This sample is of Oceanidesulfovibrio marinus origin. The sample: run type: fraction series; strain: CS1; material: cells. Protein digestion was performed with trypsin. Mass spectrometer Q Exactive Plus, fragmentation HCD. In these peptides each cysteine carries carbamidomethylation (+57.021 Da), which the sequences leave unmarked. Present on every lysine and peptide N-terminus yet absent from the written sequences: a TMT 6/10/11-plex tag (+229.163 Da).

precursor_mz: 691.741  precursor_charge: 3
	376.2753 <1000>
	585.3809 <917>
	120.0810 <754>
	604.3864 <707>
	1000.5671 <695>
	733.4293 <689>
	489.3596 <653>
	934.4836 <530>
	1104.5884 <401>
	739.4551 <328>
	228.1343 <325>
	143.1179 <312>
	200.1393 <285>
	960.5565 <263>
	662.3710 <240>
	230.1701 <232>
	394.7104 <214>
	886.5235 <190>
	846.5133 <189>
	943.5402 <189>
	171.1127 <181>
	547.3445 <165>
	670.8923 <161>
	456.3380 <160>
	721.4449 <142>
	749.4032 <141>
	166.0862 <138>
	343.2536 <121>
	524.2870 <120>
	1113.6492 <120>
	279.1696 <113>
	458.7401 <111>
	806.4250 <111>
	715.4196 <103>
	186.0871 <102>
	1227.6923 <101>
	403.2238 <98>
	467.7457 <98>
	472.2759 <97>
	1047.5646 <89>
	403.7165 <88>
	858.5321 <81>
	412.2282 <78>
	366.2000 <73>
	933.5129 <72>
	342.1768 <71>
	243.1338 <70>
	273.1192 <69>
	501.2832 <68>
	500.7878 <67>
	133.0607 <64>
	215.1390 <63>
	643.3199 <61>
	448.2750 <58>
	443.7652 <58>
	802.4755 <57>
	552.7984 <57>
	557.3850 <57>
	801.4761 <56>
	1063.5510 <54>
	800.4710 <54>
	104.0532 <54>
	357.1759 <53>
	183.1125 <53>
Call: LLEPGFGGINLEDIK - confident, 99%
Modifications: only the fixed ones; Chemical formula: C90[13C]8H159N19[15N]2O27; Calculated monoisotopic mass: 2072.1923 Da; Share of listed intensity explained: 69%; Backbone bonds with an ion: 13 of 14; Observed mass: 2072.201 Da
Peaks accounted for:
	376.2753 <1000> <y1+>
	585.3809 <917> <b3+>
	120.0810 <754> <Imm-F>
	604.3864 <707> <y3+>
	1000.5671 <695> <b8+>
	733.4293 <689> <y4+>
	489.3596 <653> <y2+>
	934.4836 <530> <none>
	1104.5884 <401> <none>
	739.4551 <328> <b5+>
	228.1343 <325> <int. IN>
	143.1179 <312> <int. GI-CO>
	200.1393 <285> <int. IN-CO>
	960.5565 <263> <y6+>
	662.3710 <240> <none>
	230.1701 <232> <whole tag>
	394.7104 <214> <none>
	886.5235 <190> <b6+>
	846.5133 <189> <y5+>
	943.5402 <189> <b7+>
	171.1127 <181> <int. GI>
	547.3445 <165> <none>
	670.8923 <161> <none>
	456.3380 <160> <b2+>
	721.4449 <142> <b5-H2O+>
	749.4032 <141> <none>
	166.0862 <138> <none>
	343.2536 <121> <b1+>
	524.2870 <120> <none>
	1113.6492 <120> <b9+>
	279.1696 <113> <none>
	458.7401 <111> <none>
	806.4250 <111> <none>
	715.4196 <103> <y4-H2O+>
	186.0871 <102> <none>
	1227.6923 <101> <b10+>
	403.2238 <98> <none>
	467.7457 <98> <none>
	472.2759 <97> <none>
	1047.5646 <89> <none>
	403.7165 <88> <none>
	858.5321 <81> <a6+>
	412.2282 <78> <none>
	366.2000 <73> <none>
	933.5129 <72> <none>
	342.1768 <71> <int. GGIN>
	243.1338 <70> <int. LE>
	273.1192 <69> <none>
	501.2832 <68> <none>
	500.7878 <67> <none>
	133.0607 <64> <none>
	215.1390 <63> <int. LE-CO>
	643.3199 <61> <none>
	448.2750 <58> <none>
	443.7652 <58> <none>
	802.4755 <57> <none>
	552.7984 <57> <none>
	557.3850 <57> <a3+>
	801.4761 <56> <none>
	1063.5510 <54> <none>
	800.4710 <54> <none>
	104.0532 <54> <none>
	357.1759 <53> <int. NLE>
	183.1125 <53> <none>